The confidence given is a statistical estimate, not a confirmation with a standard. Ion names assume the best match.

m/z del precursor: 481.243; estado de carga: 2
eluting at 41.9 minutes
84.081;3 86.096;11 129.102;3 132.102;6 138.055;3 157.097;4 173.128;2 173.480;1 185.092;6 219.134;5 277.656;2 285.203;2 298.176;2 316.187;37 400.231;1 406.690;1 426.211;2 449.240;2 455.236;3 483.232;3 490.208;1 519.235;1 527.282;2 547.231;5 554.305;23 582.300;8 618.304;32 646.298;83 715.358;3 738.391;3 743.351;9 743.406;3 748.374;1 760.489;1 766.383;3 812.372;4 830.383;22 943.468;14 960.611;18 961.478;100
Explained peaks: y1 132.102, y2 219.134, y3 316.187, y7 743.406, b4 490.208, b5 547.231, b6 646.298, b7 743.351, b8 830.383, y3-H2O 298.176, b4-CH4SO 426.211, b5-CH4SO 483.232, b6-CH4SO 582.300, b8-CH4SO 766.383, b8-H2O 812.372, b8-H2O++ 406.690, a5 519.235, a6 618.304, a7 715.358, precursor-CH4SO++ 449.240, precursor 961.478, int. GV-CO 129.102, int. GV 157.097, int. PS 185.092, L/I immonium 86.096
Peptide call: AM(+15.99)DRGVPSL [99%]
Mods: oxidation on M2
Elemental formula: C39H68N12O14S
Explained intensity: 82%
Cleavages seen: 6 of 8
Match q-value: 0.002
From protein: Protocadherin Fat 4 (FAT4, Q6V0I7)
Protein positions: 325-333
Protein's organism: Homo sapiens
Observed mass: 960.471 Da
Residues the ladder does not order: A1-M2, D3-R4

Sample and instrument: The specimen is from Homo sapiens. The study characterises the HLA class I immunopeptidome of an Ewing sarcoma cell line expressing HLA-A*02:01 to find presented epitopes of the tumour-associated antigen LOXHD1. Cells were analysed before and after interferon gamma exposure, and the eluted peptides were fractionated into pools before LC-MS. Sample details: run type: fraction series; strain: SK-N-MC expressing HLA-A*02:01; material: cells; health: Ewing sarcoma; treatment: untreated; extract: HLA class I peptides (bb7.2 immunoprecipitation); fraction: 8. These peptides were analyzed without prior protease digestion. Data acquired on Orbitrap Fusion.